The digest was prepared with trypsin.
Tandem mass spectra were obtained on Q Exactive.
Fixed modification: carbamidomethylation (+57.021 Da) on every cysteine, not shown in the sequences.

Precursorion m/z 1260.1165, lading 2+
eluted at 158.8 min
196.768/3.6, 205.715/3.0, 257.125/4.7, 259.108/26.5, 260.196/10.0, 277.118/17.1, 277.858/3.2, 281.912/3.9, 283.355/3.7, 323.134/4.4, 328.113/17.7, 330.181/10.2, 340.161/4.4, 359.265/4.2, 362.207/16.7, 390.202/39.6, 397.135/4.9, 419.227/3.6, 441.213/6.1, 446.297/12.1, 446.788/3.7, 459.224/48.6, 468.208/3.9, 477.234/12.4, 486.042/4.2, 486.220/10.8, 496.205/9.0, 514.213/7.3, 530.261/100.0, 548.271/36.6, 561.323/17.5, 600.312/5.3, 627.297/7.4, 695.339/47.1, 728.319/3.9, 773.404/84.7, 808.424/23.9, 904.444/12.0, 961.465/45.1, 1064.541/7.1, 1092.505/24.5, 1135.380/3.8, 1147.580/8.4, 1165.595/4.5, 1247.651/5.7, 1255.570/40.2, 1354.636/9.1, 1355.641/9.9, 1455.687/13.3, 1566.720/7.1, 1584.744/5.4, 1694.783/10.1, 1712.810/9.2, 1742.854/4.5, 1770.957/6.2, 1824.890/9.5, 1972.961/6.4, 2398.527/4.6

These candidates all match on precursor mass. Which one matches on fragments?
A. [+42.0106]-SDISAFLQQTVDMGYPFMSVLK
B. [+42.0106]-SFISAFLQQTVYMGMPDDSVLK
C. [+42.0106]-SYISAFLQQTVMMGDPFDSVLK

Answer: B ([+42.0106]-SFISAFLQQTVYMGMPDDSVLK). Matched b and y ions stand at 4 for A, 20 for B and 4 for C.

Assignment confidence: 99%
Peak annotations: 257.125 int(QQ); 259.108 b2-H2O; 260.196 y2; 277.118 b2; 328.113 int(PDD); 359.265 y3; 362.207 a3; 390.202 b3; 419.227 int(FISA); 446.297 y4; 459.224 b4-H2O; 477.234 b4; 514.213 int(PDDSV); 530.261 b5-H2O; 548.271 b5; 561.323 y5; 627.297 int(PDDSVL); 695.339 b6; 773.404 y7; 808.424 b7; 904.444 y8; 961.465 y9; 1064.541 b9; 1092.505 y10; 1147.580 b10-H2O; 1165.595 b10; 1255.570 y11; 1354.636 y12; 1355.641 y12 13C; 1455.687 y13; 1566.720 y14-NH3; 1694.783 y15-NH3; 1824.890 y16